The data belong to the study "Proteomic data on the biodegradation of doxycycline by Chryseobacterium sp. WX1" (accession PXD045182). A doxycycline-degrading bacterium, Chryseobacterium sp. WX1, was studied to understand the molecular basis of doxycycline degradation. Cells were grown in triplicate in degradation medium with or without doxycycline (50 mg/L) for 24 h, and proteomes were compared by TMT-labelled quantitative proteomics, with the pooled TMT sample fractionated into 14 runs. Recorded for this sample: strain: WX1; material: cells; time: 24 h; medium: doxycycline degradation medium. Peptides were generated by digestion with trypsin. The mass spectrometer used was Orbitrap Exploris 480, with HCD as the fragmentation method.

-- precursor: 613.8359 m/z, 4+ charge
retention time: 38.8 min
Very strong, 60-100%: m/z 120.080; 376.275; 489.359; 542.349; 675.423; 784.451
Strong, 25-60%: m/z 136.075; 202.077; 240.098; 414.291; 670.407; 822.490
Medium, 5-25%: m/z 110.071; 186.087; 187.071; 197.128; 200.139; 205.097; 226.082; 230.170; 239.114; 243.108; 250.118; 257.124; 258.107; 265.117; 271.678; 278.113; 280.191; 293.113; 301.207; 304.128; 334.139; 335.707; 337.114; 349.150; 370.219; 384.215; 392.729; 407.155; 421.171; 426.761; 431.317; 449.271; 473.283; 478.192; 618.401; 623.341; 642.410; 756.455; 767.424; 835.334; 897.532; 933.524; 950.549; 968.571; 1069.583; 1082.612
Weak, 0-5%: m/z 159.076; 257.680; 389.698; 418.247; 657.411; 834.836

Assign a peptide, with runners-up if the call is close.
(+229.16)-ALQQNIANYEQQFGEIK(+229.16) (prob. 99%)

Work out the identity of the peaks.
376.28 = y1, 489.36 = y2, 618.40 = y3, 675.42 = y4, 822.49 = y5, 950.55 = y6, 301.21 = b1, 414.29 = b2, 542.35 = b3, 670.41 = b4, 784.45 = b5, 897.53 = b6, 968.57 = b7, 1082.61 = b8, 657.41 = y4-H2O, 933.52 = y6-NH3, 767.42 = b5-NH3, 642.41 = a4, 756.46 = a5, 159.08 = internal-GE-CO, 186.09 = internal-AN, 187.07 = internal-GE, 205.10 = internal-FG, 240.10 = internal-EQ-H2O, 243.11 = internal-QN, 250.12 = internal-NY-CO, 257.12 = internal-QQ, 258.11 = internal-EQ, 265.12 = internal-YE-CO, 278.11 = internal-NY, 293.11 = internal-YE, 334.14 = internal-FGE, 349.15 = internal-ANY, 407.16 = internal-NYE, 421.17 = internal-YEQ, 478.19 = internal-ANYE, 120.08 = imm. F, 136.08 = imm. Y, 230.17 = tag ion

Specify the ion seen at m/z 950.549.
That's y6 at m/z 950.549, in other words the last 6 residues (QFGEIK), charge 1+.